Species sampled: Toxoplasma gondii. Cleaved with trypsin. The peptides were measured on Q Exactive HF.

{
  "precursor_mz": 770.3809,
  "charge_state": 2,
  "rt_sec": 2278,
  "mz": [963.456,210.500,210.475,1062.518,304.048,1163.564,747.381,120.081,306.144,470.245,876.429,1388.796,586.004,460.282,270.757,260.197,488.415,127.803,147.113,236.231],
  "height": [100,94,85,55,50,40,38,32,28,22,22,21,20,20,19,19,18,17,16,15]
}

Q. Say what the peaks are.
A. 147.113 [y_1], 260.197 [y_2], 460.282 [y_4], 747.381 [y_7], 876.429 [y_8], 963.456 [y_9], 1062.518 [y_10], 1163.564 [y_11], 306.144 [b_3], 120.081 [Imm-F]

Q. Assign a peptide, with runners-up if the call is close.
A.
1. FGTATVSEGTEAELK [0.99]

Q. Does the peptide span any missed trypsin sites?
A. There are none.

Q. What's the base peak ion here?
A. What appears at m/z 963.456 is y_9, namely the last 9 residues (SEGTEAELK), charge 1+.

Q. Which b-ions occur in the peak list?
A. b3.